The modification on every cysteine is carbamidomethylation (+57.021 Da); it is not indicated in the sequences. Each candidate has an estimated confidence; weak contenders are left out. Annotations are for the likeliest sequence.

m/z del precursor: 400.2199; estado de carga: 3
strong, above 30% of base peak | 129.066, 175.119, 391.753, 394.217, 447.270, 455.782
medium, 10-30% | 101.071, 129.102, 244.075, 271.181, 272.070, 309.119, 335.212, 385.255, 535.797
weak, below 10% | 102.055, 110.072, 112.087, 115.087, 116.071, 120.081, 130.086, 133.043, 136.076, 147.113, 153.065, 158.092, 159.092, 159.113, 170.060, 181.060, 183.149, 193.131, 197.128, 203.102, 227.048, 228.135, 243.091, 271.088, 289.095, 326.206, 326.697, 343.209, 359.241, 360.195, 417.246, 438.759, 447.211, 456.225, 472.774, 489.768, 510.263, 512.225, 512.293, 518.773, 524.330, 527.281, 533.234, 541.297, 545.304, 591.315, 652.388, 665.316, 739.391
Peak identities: {"394.217": "prec-18^3+", "447.270": "y7-17^2+", "391.753": "y6^2+", "455.782": "y7^2+", "175.119": "y1", "101.071": "a1", "535.797": "y8^2+", "335.212": "y5^2+", "385.255": "y3", "272.070": "b2-17", "271.181": "y4^2+", "133.043": "immonium C(cam)", "527.281": "y8-17^2+", "112.087": "immonium R-17", "524.330": "y4-17", "326.697": "y5-17^2+", "289.095": "b2", "512.225": "b4-18", "652.388": "y5-17", "456.225": "b7^2+", "158.092": "y1-17", "193.131": "y3^2+", "271.088": "b2-18"}
Peptide candidates:
  QCQLQRPLR, probability 99%
PTMs: only the fixed ones | Chemical formula: C49H87N19O14S | Calculated monoisotopic mass: 1197.6401 Da | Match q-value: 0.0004 | Observed mass: 1197.638 Da

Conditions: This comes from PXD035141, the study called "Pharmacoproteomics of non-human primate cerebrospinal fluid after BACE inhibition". Sample origin: Macaca mulatta. Pharmacoproteomics of rhesus macaque cerebrospinal fluid after a single oral dose of the BACE inhibitor MBI-4 or vehicle, to find in vivo BACE1 substrates. CSF was sampled before dosing and at 12 and 24 h after dosing, with three animals per dose level. Experimental condition: material: cerebrospinal fluid. Digestion protease: trypsin. MS instrument: Q Exactive | fragmentation: HCD.